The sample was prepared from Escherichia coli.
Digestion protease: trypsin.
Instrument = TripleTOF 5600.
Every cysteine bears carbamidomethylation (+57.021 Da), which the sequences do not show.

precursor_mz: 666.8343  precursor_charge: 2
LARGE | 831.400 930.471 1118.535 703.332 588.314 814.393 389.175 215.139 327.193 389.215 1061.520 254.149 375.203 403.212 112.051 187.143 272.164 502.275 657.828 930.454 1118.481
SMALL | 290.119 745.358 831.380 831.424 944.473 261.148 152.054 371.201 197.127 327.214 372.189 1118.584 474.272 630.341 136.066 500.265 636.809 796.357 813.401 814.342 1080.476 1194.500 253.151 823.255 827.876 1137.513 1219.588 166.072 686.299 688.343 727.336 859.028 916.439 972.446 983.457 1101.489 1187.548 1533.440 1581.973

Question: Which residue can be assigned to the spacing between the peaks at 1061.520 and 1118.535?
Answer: The residue mass of glycine (G) is 57.021, which matches the gap of 57.015.

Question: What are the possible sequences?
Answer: LTGMVQDAQQNK (0.99)

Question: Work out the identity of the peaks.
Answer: 187.143 (a_2), 197.127 (b_2-H2O), 215.139 (b_2), 254.149 (b_3-H2O), 272.164 (b_3), 290.119 (internal-TGM), 372.189 (y_3-NH3), 389.215 (y_3), 403.212 (b_4), 502.275 (b_5), 588.314 (y_5), 630.341 (b_6), 657.828 (p-H2O²⁺), 686.299 (y_6-NH3), 703.332 (y_6), 727.336 (b_7-H2O), 745.358 (b_7), 813.401 (y_7-H2O), 831.400 (y_7), 930.471 (y_8), 944.473 (b_9), 1061.520 (y_9), 1101.489 (y_10-NH3), 1118.535 (y_10), 1219.588 (y_11)